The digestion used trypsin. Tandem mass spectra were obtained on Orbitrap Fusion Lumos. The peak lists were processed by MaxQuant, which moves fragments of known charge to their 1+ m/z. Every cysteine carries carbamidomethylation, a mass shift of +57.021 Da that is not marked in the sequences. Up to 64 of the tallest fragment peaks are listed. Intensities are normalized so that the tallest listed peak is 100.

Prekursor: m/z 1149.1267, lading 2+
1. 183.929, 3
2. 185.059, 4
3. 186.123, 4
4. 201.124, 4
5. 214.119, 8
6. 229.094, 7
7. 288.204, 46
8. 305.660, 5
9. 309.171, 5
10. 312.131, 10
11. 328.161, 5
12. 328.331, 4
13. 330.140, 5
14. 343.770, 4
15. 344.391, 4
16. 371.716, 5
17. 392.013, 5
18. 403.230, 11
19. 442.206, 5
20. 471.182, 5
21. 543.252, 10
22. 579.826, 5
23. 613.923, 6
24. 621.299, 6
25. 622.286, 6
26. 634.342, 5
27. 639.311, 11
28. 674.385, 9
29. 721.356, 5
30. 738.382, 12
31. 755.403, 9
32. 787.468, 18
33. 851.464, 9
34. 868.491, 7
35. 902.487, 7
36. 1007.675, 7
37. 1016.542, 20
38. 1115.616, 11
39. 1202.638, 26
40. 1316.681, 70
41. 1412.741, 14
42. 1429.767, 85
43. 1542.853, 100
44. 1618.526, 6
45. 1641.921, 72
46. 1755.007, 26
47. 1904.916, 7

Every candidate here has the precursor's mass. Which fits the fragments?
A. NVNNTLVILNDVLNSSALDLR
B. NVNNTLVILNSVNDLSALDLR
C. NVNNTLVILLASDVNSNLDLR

(B)
Number of matched b and y ions: 15 for A, 19 for B and 13 for C.

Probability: 0.99
Peaks accounted for: a2 = 186.123 | int. LS = 201.124 | b2 = 214.119 | int. NN = 229.094 | y2 = 288.204 | int. NNT-H2O = 312.131 | b3 = 328.161 | int. NNT = 330.140 | y3 = 403.230 | b4 = 442.206 | b5 = 543.252 | b6-NH3 = 639.311 | y6 = 674.385 | b7-NH3 = 738.382 | b7 = 755.403 | y7 = 787.468 | b8-NH3 = 851.464 | b8 = 868.491 | y8 = 902.487 | y9 = 1016.542 | y10 = 1115.616 | y11 = 1202.638 | y12 = 1316.681 | y13-NH3 = 1412.741 | y13 = 1429.767 | y14 = 1542.853 | y15 = 1641.921 | y16 = 1755.007